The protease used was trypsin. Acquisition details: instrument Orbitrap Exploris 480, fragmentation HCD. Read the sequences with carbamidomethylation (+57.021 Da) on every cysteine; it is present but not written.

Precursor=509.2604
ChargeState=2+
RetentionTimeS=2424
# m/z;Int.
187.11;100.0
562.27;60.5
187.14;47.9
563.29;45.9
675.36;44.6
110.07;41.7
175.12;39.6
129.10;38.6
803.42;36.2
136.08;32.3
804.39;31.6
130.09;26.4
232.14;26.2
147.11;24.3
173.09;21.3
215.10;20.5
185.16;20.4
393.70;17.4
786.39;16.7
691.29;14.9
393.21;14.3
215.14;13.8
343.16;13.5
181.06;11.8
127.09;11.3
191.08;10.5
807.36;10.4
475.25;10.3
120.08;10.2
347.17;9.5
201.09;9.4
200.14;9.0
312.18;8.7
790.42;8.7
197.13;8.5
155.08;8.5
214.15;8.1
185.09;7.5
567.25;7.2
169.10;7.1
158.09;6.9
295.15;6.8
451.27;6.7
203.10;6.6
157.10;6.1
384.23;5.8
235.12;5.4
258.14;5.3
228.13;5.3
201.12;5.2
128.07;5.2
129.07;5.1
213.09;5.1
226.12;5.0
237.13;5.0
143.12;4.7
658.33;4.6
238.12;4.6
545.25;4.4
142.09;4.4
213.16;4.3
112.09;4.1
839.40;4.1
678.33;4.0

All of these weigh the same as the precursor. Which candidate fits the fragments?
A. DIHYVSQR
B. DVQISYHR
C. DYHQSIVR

The answer is B. Matched ions (b and y): 1 for A, 8 for B and 1 for C.

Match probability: 0.99
Fragment matches: 175.12 is y1; 312.18 is y2; 475.25 is y3; 562.27 is y4; 675.36 is y5; 803.42 is y6; 215.10 is b2; 343.16 is b3; 158.09 is y1-NH3; 295.15 is y2-NH3; 545.25 is y4-NH3; 658.33 is y5-NH3; 786.39 is y6-NH3; 393.21 is y6-H2O^2; 393.70 is y6-NH3^2; 187.11 is a2; 200.14 is internal VQ-CO; 201.12 is internal IS; 228.13 is internal VQ; 110.07 is immonium H; 112.09 is immonium R-NH3; 136.08 is immonium Y